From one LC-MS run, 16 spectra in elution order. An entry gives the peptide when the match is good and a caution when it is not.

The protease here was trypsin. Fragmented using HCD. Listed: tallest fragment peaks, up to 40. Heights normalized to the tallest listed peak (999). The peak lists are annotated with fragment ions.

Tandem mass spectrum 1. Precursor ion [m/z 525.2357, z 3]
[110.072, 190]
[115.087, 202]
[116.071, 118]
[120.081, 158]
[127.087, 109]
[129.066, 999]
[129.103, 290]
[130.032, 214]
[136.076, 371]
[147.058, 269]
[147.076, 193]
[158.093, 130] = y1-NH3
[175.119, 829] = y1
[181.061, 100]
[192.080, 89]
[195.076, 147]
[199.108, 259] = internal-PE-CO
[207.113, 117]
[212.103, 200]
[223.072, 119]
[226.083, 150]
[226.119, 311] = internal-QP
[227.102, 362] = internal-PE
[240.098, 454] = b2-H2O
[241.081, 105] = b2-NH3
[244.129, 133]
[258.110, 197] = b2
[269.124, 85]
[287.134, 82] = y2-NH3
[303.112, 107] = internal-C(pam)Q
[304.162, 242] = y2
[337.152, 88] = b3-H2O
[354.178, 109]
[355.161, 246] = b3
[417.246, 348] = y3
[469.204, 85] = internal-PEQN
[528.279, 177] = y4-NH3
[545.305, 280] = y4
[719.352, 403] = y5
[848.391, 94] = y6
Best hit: EQPEQNEC(pam)QLER
Certainty: probable, 90%

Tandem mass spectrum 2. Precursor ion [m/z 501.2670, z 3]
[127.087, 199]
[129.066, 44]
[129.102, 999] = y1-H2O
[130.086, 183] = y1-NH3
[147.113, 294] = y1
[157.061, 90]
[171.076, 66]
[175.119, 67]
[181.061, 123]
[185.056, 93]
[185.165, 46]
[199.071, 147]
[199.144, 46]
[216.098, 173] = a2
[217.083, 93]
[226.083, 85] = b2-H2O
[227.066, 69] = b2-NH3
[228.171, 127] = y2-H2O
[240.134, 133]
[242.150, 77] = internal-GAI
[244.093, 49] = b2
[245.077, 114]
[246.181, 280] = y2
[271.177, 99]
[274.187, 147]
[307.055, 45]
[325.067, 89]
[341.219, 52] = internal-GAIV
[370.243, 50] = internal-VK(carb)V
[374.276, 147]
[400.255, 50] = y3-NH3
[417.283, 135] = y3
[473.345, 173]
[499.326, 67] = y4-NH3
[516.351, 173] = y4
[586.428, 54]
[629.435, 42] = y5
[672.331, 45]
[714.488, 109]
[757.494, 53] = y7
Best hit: NEDEEKGAIVK(carb)VK
Certainty: uncertain, 60%
Other candidates: NEDEEK(carb)GAIVKVK, outside chance, 20%
The fragments leave the site open.

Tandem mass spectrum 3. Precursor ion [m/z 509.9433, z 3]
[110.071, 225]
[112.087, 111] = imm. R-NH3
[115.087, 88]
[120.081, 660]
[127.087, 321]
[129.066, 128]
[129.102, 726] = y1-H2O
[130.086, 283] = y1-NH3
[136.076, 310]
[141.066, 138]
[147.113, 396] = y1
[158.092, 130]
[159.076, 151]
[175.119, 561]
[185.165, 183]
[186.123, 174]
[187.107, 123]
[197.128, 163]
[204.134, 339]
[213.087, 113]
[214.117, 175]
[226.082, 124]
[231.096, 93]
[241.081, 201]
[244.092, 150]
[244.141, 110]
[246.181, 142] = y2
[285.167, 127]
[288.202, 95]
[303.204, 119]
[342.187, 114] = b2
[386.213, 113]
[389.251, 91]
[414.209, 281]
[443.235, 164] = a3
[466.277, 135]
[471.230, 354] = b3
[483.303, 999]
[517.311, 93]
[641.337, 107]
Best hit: (cam)-RQEINEENVIVK
Certainty: outside chance, 20%
Other candidates: RQEINE(cam)ENVIVK, outside chance, 10%; RQEINEE(cam)NVIVK, outside chance, 10%
The fragments leave the site open.

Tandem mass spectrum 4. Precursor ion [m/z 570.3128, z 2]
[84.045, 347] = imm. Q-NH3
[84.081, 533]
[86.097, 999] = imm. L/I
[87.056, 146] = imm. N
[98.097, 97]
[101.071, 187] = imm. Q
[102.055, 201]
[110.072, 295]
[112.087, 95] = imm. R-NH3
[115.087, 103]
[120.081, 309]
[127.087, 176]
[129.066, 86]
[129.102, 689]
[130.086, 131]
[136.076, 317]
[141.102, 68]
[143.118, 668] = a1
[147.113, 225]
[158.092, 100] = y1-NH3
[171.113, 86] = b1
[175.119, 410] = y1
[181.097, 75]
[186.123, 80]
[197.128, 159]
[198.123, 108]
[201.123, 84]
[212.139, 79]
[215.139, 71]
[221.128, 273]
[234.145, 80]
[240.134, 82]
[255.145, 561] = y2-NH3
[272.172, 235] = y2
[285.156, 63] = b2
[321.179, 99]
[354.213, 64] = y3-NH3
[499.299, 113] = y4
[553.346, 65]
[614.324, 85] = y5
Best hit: (cam)-LNQLDQVPR
Certainty: probable, 90%

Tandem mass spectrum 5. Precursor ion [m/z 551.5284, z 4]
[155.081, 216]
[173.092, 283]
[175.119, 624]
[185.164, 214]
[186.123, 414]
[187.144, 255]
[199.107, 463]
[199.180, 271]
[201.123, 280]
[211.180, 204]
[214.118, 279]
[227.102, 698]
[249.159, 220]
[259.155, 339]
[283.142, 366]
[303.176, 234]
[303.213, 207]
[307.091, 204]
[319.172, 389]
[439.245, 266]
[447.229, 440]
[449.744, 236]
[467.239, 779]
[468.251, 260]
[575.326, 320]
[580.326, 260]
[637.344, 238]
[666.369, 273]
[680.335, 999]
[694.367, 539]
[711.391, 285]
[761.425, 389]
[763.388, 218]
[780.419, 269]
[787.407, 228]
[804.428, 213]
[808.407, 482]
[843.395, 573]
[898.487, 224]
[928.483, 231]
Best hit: unknown

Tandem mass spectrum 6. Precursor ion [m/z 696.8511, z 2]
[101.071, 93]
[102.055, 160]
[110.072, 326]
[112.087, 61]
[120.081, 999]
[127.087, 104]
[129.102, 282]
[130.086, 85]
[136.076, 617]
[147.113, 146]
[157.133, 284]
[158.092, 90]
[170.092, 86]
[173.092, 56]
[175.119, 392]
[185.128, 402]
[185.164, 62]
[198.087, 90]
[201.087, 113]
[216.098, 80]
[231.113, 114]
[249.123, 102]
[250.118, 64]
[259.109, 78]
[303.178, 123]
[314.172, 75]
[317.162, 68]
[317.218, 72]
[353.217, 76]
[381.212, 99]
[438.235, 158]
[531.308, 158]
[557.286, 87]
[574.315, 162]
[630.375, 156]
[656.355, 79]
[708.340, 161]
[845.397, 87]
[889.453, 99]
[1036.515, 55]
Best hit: no peptide assigned

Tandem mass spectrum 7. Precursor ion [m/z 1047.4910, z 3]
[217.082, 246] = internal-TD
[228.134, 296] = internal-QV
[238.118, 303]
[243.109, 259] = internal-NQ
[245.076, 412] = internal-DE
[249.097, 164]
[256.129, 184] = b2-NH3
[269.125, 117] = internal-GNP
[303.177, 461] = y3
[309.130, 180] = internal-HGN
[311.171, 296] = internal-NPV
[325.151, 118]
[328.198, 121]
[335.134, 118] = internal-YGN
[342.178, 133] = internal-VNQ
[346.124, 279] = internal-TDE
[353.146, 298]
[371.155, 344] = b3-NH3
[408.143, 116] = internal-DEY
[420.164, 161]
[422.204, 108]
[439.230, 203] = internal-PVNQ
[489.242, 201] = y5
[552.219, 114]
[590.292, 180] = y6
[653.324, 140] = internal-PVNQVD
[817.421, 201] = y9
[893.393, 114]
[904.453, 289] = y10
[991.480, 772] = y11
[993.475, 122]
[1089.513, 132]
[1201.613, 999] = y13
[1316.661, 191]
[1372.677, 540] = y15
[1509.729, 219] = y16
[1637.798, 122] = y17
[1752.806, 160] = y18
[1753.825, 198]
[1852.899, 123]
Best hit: K(carb)TDEYGNPVNQVDQHGNPISSGGLTGEAGR
Certainty: outside chance, 30%
Other candidates: (carb)-KTDEYGNPVNQVDQHGNPISSGGLTGEAGR, outside chance, 5%
The fragments leave the site open.

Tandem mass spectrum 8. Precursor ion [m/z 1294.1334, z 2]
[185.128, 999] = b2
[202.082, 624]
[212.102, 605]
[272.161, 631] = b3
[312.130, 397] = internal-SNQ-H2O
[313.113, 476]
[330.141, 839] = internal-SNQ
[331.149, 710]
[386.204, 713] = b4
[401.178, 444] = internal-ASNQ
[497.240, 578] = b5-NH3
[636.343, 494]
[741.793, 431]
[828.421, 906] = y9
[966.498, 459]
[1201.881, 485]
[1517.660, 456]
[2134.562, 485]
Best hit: LASNQC(cam)SSYITGQVLHPNGGTVVNA
Certainty: uncertain, 50%

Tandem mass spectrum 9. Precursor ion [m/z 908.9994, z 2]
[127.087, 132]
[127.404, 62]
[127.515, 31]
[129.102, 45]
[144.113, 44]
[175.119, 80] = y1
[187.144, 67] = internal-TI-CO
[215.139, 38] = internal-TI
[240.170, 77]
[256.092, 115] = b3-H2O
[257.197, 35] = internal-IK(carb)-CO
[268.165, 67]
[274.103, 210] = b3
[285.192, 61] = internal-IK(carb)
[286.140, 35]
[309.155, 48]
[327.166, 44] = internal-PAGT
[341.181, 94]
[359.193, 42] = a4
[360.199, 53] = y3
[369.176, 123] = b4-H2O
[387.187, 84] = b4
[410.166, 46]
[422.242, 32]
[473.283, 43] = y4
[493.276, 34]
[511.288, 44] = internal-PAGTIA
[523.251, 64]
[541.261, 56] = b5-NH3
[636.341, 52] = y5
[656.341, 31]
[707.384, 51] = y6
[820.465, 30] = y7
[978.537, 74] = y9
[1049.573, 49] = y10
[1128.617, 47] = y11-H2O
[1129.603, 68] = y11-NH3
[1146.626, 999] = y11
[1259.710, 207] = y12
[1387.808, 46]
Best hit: GDTIK(carb)LPAGTIAYLANR
Certainty: probable, 90%

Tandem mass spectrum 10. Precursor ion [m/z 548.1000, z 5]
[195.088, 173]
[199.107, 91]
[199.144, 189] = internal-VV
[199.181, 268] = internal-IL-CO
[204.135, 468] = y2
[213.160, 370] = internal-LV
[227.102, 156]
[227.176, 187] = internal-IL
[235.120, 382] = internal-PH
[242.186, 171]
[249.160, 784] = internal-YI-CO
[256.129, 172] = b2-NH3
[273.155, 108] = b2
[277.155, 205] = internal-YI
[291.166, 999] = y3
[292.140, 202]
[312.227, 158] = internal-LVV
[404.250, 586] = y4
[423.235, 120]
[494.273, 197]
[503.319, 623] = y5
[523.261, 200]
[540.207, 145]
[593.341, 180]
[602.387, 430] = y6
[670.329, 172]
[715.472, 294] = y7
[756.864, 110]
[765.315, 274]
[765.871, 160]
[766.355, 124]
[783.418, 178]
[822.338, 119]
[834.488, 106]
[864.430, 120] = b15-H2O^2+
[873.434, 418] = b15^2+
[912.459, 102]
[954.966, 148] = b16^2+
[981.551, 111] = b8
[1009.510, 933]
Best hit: SK(cam)PHTIFLPQHTDADYILVVLSGK
Certainty: outside chance, 20%
Other candidates: SKPH(cam)TIFLPQHTDADYILVVLSGK, outside chance, 15%
The fragments leave the site open.

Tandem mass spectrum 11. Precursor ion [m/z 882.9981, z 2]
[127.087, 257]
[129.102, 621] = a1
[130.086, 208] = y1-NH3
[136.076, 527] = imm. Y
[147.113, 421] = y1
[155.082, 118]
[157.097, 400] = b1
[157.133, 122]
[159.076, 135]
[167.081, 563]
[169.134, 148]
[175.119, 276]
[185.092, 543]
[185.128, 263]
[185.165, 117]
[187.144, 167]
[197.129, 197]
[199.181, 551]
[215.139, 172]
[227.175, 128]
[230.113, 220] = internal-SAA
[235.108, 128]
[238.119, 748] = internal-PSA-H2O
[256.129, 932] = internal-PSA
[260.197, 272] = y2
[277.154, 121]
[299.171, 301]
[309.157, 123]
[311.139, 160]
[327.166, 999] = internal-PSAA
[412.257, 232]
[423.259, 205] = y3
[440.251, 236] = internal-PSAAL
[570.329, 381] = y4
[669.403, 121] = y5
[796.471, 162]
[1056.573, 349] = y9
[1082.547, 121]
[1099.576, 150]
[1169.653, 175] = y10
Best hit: (carb)-LIPSAALGDSKVFYLK
Certainty: outside chance, 25%
Other candidates: LIPSAALGDSK(carb)VFYLK, outside chance, 5%
The fragments leave the site open.

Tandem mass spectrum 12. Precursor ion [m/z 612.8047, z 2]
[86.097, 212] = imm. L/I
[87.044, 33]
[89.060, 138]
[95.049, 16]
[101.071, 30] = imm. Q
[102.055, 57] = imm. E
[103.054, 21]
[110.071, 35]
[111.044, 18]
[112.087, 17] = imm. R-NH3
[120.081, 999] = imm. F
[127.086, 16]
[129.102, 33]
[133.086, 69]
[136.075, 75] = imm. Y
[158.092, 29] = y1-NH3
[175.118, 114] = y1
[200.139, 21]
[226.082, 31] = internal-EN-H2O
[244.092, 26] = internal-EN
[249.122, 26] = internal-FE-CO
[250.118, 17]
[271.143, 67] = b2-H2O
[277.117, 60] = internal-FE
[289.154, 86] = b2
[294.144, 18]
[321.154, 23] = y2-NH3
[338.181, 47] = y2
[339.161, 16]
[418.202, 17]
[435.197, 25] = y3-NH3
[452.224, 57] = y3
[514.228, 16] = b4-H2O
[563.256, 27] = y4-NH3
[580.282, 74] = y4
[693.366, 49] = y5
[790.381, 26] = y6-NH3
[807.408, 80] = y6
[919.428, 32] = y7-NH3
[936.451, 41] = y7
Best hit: (fo)-IFENLQNYR
Certainty: uncertain, 45%
Other candidates: (fo)-LFENLQNYR, uncertain, 45%
These differ only by I and L, which have the same mass.

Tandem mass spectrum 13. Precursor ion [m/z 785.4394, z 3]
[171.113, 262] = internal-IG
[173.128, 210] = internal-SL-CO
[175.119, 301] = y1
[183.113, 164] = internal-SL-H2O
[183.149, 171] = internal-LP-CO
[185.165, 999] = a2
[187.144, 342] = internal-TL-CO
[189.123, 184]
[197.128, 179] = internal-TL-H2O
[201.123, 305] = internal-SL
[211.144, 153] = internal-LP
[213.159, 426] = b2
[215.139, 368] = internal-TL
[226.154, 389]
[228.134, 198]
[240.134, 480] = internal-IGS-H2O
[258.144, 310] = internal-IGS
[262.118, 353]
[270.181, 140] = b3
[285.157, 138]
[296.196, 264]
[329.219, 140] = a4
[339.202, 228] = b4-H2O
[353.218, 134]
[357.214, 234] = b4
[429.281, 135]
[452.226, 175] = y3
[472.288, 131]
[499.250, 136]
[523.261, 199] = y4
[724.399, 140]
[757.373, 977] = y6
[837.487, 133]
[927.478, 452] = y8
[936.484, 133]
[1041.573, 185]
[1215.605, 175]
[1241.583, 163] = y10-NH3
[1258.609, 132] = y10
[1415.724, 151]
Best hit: VIGSLVTLLTVC(cam)K(carb)GLPHAYNR
Certainty: outside chance, 30%

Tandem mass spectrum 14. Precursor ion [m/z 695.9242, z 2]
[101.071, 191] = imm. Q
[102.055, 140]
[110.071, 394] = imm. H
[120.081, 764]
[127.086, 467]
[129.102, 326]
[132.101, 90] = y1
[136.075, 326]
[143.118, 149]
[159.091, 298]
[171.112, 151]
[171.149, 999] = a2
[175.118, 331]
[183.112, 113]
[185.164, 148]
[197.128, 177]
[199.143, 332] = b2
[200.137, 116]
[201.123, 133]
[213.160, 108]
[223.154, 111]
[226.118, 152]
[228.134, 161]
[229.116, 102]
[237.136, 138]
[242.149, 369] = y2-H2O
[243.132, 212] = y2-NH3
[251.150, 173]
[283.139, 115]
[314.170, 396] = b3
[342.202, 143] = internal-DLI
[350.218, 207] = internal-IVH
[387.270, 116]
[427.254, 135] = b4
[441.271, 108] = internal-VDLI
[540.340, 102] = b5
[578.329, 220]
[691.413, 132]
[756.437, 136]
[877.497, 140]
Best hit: VVDLIVHIAK(carb)QL
Certainty: uncertain, 40%

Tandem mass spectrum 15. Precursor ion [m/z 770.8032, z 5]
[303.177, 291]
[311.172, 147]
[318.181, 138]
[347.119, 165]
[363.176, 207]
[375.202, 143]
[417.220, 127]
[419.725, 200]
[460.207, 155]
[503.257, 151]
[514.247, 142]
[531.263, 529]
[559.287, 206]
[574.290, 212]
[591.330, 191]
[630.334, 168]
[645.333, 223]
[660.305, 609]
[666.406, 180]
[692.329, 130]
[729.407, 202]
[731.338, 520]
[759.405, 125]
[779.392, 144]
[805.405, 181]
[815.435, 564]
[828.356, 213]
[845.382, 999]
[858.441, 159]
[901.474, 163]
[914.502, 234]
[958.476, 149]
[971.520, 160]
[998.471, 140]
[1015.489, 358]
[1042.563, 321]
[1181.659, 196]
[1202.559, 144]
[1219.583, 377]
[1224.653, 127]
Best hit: no peptide assigned

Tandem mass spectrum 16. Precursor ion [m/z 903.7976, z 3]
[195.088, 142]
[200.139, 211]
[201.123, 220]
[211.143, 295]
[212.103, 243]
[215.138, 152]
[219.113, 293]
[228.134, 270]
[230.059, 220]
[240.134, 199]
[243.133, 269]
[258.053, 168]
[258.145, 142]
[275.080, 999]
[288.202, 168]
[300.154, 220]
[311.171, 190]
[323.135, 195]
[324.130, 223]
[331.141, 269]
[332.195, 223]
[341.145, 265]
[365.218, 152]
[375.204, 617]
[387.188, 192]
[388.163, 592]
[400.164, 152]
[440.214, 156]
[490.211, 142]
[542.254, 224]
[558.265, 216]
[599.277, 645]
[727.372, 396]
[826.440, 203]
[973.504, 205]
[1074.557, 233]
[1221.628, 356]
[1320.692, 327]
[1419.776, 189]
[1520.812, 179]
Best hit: not identified